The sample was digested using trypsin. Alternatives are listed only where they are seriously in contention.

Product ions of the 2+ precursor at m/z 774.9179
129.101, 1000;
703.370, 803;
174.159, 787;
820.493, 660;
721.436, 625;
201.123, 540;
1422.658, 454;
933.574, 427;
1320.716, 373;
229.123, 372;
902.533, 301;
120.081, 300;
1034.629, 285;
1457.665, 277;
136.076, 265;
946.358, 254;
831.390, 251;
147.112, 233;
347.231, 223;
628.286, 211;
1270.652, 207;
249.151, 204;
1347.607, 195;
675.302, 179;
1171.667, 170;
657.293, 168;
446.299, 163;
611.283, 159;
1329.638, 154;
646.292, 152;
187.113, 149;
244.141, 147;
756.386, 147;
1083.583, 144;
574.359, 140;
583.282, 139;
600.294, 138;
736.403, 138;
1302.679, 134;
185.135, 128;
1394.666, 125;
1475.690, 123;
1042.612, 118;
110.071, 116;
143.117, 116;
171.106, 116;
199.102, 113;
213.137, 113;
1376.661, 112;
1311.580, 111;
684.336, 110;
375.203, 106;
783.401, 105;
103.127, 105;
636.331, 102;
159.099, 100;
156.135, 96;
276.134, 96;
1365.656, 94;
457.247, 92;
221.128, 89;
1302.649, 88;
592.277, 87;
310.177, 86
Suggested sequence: VEDGNTLVFQVSLK (prob. 0.99)
Modified residues: none | Error: +1.1 ppm | Share of listed intensity explained: 32% | Bond coverage: 9 of 13 | Neutral mass: 1547.821 Da
Identified fragments: 147.112: y1 +K, 347.231: y3 +SL, 446.299: y4 +V, 574.359: y5 +Q, 721.436: y6 +F, 820.493: y7 +V, 933.574: y8 +L, 1034.629: y9 +T, 1320.716: y12 +DGN, 229.123: b2 +VE, 1302.679: y12-H2O, 201.123: a2, 375.203: VFQ internal, 120.081: immonium F